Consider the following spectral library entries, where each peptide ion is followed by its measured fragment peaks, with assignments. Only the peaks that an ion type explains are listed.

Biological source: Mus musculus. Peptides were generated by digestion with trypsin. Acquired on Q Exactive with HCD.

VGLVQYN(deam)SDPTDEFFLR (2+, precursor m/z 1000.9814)
175.118 10 y1
228.134 18 internal VQ
270.180 58 b3
341.254 21 a4
369.248 9 b4
435.270 7 y3
497.309 6 b5
582.340 10 y4
711.381 24 y5
1024.508 100 y8
1139.533 8 y9
1226.568 22 y10
1341.589 16 y11
1342.597 25 y11 M+1
1504.650 30 y12
1615.676 13 y13-17
1632.714 16 y13
ID confidence: 99%

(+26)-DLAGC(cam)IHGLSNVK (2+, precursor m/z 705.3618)
110.071 28 imm(H)
129.102 25 y1-18
130.086 18 y1-17
143.117 8 internal GL-28
147.112 28 y1
171.112 7 internal GL
201.123 5 internal LS
227.138 100 a2
246.180 5 y2
255.133 46 b2
326.170 16 b3
355.196 16 a4
383.191 12 b4
447.256 11 y4
542.780 8 y10(2+)
543.224 9 b5
578.299 8 y11(2+)
617.360 23 y6
634.843 5 y12(2+)
754.419 29 y7
793.364 6 b7
867.506 10 y8
1084.557 25 y10
1155.592 32 y11
1164.539 9 b11
ID confidence: 85%